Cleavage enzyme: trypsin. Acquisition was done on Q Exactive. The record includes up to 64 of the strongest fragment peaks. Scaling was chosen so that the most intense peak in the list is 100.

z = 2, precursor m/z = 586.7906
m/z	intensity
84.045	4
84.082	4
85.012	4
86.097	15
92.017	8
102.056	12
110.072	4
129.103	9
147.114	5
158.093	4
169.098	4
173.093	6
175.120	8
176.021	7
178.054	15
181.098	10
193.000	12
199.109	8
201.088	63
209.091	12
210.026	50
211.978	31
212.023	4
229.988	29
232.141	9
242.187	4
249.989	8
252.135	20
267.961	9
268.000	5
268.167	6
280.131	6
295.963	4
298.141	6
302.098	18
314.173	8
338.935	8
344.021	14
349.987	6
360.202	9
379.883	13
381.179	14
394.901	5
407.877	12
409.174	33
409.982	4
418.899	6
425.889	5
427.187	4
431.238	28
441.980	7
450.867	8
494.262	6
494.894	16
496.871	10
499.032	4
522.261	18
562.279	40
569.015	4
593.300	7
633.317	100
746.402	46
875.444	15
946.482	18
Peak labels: y1 +R at 175.12, y2 +G at 232.14, y3 +Q at 360.20, y4 +A at 431.24, y5 +M at 562.28, y6 +A at 633.32, y7 +I at 746.40, y8 +E at 875.44, y9 +A at 946.48, b3 +EPA at 298.14, b4 +E at 427.19, y1-17 at 158.09, b2-18 at 209.09, b3-18 at 280.13, b4-18 at 409.17, b6-18 at 593.30, a1 at 102.06, a2 at 199.11, internal PA at 169.10, internal AE-28 at 173.09, internal AE at 201.09, internal AEI at 314.17, Imm-E-18 at 84.05, Imm-L/I at 86.10
Best hit: EPAEIAMAQGR [99%]
Modified residues: none; Elemental formula: C48H81N15O17S; Share of listed intensity explained: 52%; Backbone bonds with an ion: 9 of 10